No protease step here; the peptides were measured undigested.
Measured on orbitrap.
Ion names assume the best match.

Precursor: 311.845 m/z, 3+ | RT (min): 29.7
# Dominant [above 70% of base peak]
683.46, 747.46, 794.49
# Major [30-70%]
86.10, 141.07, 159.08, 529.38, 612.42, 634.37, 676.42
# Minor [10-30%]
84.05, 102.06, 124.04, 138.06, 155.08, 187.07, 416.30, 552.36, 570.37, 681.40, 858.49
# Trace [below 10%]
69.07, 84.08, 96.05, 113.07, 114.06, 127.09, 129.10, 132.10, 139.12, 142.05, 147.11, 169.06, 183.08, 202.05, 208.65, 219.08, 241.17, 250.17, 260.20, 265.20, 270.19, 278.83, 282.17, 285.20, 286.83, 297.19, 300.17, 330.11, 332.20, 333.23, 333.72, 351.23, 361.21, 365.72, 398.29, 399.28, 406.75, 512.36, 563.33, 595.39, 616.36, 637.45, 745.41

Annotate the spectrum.
- y1 +I, 132.10
- y2 +K, 260.20
- y3 +R, 416.30
- y3++, 208.65
- y4 +L, 529.38
- y4++, 265.20
- y5 +M(ox), 676.42
- y6 +A, 747.46
- b2 +GE, 187.07
- y3-H2O, 398.29
- y3-NH3, 399.28
- y4-NH3, 512.36
- y5-CH4SO, 612.42
- y6-CH4SO, 683.46
- y6-NH3++, 365.72
- y7-H2O, 858.49
- b2-H2O, 169.06
- a2, 159.08
- imm E-H2O, 84.05
- imm K-NH3, 84.08
- imm L/I, 86.10
- imm E, 102.06

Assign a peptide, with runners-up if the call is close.
GEAM(ox)LRKI
Confidence: 0.99
Other contenders: none in contention

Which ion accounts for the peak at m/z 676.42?
Peak m/z 676.42 -> y5: the last 5 residues (MLRKI), charge 1+.

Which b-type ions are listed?
b2.

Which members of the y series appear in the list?
y1, y2, y3, y4, y5 and y6.

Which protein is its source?
Spatacsin (SPG11, Q96JI7), residues 2016 to 2023.